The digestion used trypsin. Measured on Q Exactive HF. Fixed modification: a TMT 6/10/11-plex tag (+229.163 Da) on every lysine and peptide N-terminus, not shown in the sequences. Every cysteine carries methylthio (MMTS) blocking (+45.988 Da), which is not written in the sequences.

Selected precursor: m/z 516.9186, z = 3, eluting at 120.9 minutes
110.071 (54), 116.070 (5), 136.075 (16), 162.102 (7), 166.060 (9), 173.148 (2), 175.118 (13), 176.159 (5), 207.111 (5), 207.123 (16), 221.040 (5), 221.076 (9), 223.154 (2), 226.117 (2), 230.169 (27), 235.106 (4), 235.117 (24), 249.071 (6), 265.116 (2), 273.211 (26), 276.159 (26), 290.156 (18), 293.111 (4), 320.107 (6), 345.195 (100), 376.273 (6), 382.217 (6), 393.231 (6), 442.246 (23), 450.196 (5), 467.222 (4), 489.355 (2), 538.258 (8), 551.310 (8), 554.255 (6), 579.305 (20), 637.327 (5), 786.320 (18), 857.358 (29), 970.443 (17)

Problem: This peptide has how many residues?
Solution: 11 residues in total.

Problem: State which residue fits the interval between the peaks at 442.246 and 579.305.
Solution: Gap: 137.059 | Match: histidine (H) | Residue mass: 137.059

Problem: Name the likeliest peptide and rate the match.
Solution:
- DPHLACVAYER (confidence 0.99)

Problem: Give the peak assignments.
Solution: imm(H) at 110.07; imm(Y) at 136.08; y1 at 175.12; internal AY-CO at 207.11; internal PH-CO at 207.12; internal AC at 221.04; internal CV-CO at 221.08; cleaved tag at 230.17; internal AY at 235.11; internal PH at 235.12; internal CV at 249.07; internal YE-CO at 265.12; b3++ at 290.16; internal YE at 293.11; internal ACV at 320.11; b1 at 345.20; b5++ at 382.22; b2 at 442.25; y3-NH3 at 450.20; y3 at 467.22; y4 at 538.26; a3 at 551.31; y9++ at 554.26; b3 at 579.31; y5 at 637.33; y6 at 786.32; y7 at 857.36; y8 at 970.44

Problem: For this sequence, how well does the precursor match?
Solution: The expected m/z is 516.9215, making the error -5.7 ppm.

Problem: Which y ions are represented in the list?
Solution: y1, y3, y4, y5, y6, y7, y8 and y9.

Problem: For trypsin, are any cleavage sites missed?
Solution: No.

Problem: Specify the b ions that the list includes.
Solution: b1, b2, b3 and b5.